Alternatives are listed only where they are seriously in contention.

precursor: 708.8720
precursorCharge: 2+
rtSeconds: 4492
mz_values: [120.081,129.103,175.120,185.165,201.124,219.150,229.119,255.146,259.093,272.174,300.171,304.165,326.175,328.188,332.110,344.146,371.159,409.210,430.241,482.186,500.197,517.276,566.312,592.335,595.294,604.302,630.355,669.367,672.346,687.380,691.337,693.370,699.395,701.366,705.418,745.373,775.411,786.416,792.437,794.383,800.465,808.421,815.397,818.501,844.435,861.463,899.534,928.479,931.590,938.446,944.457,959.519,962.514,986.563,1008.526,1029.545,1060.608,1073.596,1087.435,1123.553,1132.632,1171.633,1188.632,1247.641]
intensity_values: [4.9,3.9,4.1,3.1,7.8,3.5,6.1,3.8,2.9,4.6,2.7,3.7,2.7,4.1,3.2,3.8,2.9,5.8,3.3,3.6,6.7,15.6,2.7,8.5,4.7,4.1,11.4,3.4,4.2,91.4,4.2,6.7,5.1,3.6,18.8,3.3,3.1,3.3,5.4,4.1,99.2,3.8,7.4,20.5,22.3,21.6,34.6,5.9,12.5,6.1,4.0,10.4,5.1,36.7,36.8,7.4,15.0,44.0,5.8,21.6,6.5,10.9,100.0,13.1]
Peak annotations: 175.120 [y1], 272.174 [y2], 430.241 [y4], 517.276 [y5], 630.355 [y6], 687.380 [y7], 800.465 [y8], 899.534 [y9], 986.563 [y10], 1073.596 [y11], 1188.632 [y12], 229.119 [b2], 344.146 [b3], 255.146 [y2-17], 669.367 [y7-18], 500.197 [b5-18], 201.124 [a2], 332.110 [int(EDS)]
Candidate peptides:
#1 VEDSSVLGLSSAPR, 99%
Mods: none; Elemental formula: C59H101N17O23; Monoisotopic mass: 1415.7256 Da; Share of listed intensity explained: 57%; Bond coverage: 11 of 13; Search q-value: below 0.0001; Protein: Multi-pass transmembrane protein (BN1205_109125, A0A125YH19); Position in protein: 481-494; Organism: Toxoplasma gondii; Measured neutral mass: 1415.729 Da

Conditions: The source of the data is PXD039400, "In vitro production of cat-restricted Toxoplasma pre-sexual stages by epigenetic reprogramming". Species listed for the study: Homo sapiens and Toxoplasma gondii RH. The sample: strain: RH AP2XII-1 mAID / AP2XI-2 mAID; material: infected human foreskin fibroblast cells; genotype: AP2XII-1 and AP2XI-2 conditional double knockdown (auxin-inducible degron); treatment: indole-3-acetic acid (AP2 depletion); time: 48 h; medium: DMEM with 10% fetal bovine serum. For digestion, trypsin was used. MS/MS acquired on Q Exactive HF.